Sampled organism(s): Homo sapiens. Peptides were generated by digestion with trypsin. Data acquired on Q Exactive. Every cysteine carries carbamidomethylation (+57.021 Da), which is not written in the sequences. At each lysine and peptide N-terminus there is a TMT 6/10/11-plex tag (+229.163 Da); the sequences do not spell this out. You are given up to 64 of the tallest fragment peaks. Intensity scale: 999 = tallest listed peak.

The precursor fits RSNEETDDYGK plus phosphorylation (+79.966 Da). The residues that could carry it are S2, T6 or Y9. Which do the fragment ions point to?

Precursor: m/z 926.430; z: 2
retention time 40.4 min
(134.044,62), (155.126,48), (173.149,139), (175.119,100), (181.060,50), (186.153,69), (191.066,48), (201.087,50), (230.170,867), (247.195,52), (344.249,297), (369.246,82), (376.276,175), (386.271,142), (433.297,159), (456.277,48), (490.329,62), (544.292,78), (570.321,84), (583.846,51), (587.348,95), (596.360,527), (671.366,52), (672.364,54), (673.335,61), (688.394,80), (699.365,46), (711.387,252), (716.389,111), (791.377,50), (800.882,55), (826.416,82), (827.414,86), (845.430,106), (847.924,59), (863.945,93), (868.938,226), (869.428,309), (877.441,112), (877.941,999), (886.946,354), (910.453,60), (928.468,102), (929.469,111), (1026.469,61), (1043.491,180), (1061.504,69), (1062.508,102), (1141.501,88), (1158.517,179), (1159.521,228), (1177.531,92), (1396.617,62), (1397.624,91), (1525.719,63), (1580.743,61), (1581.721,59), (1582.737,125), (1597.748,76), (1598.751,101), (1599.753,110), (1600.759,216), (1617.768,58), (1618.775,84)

The modification is on T6: RSNEET[+79.9663]DDYGK. Ion(s) y3 at 596.360, y4 at 711.387 and y5 at 826.416: match for T6, no match for Y9. b3 at 587.348, b4 at 716.389 and b5 at 845.430 can be matched with the modification on T6, but not with it on S2.

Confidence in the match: secure
Peak identities:
- 230.170: tag ion
- 376.276: y1
- 386.271: b1
- 433.297: y2
- 456.277: b2-NH3
- 570.321: b3-NH3
- 587.348: b3
- 596.360: y3
- 688.394: a4
- 699.365: b4-NH3
- 711.387: y4
- 716.389: b4
- 826.416: y5
- 827.414: b5-H2O
- 845.430: b5
- 877.441: precursor-H3PO4++
- 928.468: b6-H3PO4
- 929.469: b6-H3PO4 iso1
- 1043.491: b7-H3PO4
- 1158.517: b8-H3PO4
- 1159.521: b8-H3PO4 iso1